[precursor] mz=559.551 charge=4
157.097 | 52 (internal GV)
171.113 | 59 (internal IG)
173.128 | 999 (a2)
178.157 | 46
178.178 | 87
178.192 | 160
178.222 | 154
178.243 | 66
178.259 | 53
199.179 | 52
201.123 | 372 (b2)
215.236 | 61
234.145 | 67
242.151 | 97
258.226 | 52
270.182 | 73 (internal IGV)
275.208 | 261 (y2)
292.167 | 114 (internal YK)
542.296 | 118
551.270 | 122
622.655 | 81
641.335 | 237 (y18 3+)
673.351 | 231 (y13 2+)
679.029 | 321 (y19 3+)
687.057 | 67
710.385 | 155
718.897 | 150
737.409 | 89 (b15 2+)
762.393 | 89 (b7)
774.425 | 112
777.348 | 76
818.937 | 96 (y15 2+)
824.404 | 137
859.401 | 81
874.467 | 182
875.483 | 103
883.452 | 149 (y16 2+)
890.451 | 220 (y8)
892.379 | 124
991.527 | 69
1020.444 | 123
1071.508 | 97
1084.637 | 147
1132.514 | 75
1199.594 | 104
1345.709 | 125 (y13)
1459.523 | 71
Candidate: SLIGVEYKPVSATGAEDKDKK (0.90)
Mods: none
Intensity explained: 53%
Backbone bonds with an ion: 9 of 20
Taxon: Homo sapiens
Observed mass: 2234.175 Da

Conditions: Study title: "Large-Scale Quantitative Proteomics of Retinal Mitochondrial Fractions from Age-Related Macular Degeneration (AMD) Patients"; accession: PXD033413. The analysed material came from Homo sapiens. Sample details: material: retinal pigment epithelium, organelle-enriched fraction; clinical group: early AMD (Minnesota Grading System stage 2). Proteolysis: trypsin. Acquisition was done on Orbitrap Fusion Lumos.